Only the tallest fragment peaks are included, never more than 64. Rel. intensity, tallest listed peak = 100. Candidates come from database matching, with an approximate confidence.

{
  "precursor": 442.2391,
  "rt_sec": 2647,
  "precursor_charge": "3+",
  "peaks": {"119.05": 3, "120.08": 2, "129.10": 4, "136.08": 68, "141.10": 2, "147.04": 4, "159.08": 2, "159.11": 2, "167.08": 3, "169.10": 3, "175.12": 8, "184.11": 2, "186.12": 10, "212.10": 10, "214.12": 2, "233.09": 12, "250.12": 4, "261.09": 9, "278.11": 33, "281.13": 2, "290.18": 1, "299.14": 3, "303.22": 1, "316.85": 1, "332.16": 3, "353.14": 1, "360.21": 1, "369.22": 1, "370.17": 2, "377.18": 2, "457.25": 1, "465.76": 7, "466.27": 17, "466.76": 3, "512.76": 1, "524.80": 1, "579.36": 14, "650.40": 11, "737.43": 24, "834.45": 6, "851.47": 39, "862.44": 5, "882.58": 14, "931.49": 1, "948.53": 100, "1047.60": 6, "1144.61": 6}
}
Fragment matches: y1 +R at 175.12 | y2 +K at 303.22 | y3 +Y at 466.27 | y4 +I at 579.36 | y4^2+ at 290.18 | y5 +A at 650.40 | y6 +S at 737.43 | y6^2+ at 369.22 | y7 +N at 851.47 | y8 +P at 948.53 | y8^3+ at 316.85 | y9 +V at 1047.60 | b2 +YN at 278.11 | b3 +V at 377.18 | y6-18^2+ at 360.21 | y7-17 at 834.45 | y8-18^2+ at 465.76 | y10-17 at 1144.61 | b2-17 at 261.09 | a2 at 250.12 | internal SA at 159.08 | internal PN-28 at 184.11 | internal NV-28 at 186.12 | internal PN at 212.10 | internal NV at 214.12 | internal PNS-18 at 281.13 | internal PNS at 299.14 | internal PNSA at 370.17 | Y immonium at 136.08
Top hit: YNVPNSAIYKR
Conf.: 99%
Formula: C60H93N17O17 | Monoisotopic mass: 1323.6935 Da | Matched intensity: 86% | Bonds covered: 9 of 10 | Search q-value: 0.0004 | Protein match: Protein polybromo-1 (PBRM1, Q86U86) | Position in protein: 462-472 | Organism: Homo sapiens | Order not shown by the fragments: Y1-N2

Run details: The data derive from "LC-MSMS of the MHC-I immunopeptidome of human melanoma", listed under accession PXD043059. The sample comes from Homo sapiens. Recorded for this sample: extract: MHC class I immunoprecipitated peptides. No enzymatic digestion preceded the measurement of these peptides. The instrument in this experiment was orbitrap.